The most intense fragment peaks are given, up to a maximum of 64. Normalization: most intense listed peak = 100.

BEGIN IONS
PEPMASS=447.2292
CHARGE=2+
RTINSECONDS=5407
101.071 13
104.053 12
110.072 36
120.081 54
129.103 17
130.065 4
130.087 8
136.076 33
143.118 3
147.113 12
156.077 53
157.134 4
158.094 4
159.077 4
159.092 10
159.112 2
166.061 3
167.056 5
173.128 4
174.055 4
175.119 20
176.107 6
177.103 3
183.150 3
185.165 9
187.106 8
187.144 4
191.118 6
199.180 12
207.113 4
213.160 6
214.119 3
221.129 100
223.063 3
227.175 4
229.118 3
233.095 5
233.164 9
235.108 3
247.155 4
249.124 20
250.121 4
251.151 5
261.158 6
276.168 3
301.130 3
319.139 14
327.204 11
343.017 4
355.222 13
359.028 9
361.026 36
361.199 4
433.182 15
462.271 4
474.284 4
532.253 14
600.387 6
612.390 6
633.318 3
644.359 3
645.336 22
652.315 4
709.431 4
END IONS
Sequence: TFLVNYH
Confidence in the match: probable
Modified residues: none; Formula: C43H60N10O11; Theoretical neutral mass: 892.4443 Da; Precursor error: -0.5 ppm; Explained intensity: 57%; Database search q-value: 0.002; Observed mass: 892.444 Da; Cleavage: one end was not made by the enzyme
Interpreted peaks:
m/z 156.08: y1
m/z 319.14: y2
m/z 433.18: y3
m/z 532.25: y4
m/z 645.34: y5
m/z 249.12: b2
m/z 301.13: y2-H2O
m/z 221.13: a2
m/z 185.17: LV-CO internal
m/z 213.16: LV internal
m/z 214.12: VN internal
m/z 233.16: FL-CO internal
m/z 261.16: FL internal
m/z 327.20: LVN internal
m/z 110.07: imm. H
m/z 120.08: imm. F
m/z 136.08: imm. Y

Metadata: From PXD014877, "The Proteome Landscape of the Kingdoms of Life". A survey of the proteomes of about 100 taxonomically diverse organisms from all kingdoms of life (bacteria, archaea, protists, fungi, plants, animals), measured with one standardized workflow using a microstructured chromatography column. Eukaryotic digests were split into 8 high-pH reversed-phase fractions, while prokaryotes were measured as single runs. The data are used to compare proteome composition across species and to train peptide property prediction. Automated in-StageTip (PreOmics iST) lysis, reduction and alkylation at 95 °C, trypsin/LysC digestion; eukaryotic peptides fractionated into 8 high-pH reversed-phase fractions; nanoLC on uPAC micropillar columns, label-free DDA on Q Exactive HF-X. Sample conditions: organism: Gallus gallus; fraction: high-pH fraction 7. The peptides result from digestion with trypsin. The method of fragmentation was HCD.